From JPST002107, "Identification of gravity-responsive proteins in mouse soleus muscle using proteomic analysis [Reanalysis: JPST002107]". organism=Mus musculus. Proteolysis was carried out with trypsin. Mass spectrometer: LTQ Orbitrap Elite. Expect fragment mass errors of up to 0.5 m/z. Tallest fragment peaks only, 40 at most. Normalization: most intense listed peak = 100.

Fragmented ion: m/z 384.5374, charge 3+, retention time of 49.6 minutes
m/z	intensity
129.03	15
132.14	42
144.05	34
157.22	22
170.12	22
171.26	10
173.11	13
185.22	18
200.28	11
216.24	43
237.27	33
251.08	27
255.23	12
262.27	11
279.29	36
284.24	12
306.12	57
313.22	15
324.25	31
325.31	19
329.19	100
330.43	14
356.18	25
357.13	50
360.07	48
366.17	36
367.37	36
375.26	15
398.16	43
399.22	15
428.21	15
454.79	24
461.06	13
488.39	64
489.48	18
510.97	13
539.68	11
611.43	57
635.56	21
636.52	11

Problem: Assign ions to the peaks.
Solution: 200.28: y3²⁺ | 216.24: a1 | 262.27: y2 or b4-H2O²⁺ | 306.12: y5²⁺ | 329.19: a2 | 357.13: b2 | 398.16: y7²⁺ | 428.21: b3 | 454.79: y8²⁺ | 611.43: y5

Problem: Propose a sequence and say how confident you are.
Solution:
- [Carbamidomethyl]-WLAIPDHSR (confidence 0.90)

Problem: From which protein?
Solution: Enoyl-CoA delta isomerase 1, mitochondrial (Eci1, P42125), residues 230 to 238.

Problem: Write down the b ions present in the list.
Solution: b2 and b3.